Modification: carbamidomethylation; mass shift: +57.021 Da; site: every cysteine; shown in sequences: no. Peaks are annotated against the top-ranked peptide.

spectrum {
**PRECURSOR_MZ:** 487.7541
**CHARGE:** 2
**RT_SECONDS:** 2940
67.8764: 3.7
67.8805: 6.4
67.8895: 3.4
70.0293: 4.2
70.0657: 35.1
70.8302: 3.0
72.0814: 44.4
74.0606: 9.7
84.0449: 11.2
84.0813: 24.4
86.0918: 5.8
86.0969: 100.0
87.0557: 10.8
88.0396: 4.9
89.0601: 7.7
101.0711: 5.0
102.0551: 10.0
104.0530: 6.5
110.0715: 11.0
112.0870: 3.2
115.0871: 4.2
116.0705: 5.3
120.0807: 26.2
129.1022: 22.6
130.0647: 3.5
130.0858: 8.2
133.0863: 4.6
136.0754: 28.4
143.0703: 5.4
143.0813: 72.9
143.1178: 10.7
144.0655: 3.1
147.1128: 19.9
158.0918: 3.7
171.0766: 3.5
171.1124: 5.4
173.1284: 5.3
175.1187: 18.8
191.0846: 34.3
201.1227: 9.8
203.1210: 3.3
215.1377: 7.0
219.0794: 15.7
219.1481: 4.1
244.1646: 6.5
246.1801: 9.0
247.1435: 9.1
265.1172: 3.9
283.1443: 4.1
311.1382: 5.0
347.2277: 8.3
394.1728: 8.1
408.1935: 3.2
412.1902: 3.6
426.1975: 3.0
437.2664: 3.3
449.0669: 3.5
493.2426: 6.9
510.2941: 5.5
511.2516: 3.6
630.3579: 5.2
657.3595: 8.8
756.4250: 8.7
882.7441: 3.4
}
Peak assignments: 147.1128 is y(1) | 246.1801 is y(2) | 347.2277 is y(3) | 510.2941 is y(4) | 657.3595 is y(5) | 756.4250 is y(6) | 219.0794 is b(2) | 129.1022 is y(1)-H2O | 130.0858 is y(1)-NH3 | 191.0846 is a(2) | 511.2516 is int. VFYT | 72.0814 is V immonium | 74.0606 is T immonium | 84.0813 is K-NH3 immonium | 104.0530 is M immonium | 120.0807 is F immonium | 136.0754 is Y immonium
Top candidate: SMVFYTVK
Certainty: secure, 99%
Molecular formula: C46H71N9O12S
Monoisotopic mass: 973.4943 Da
Precursor error: -0.7 ppm
Share of listed intensity explained: 38%
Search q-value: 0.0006
Measured neutral mass: 973.494 Da

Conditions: Protease for the digest: trypsin. Instrument: Q Exactive (fragmentation by HCD).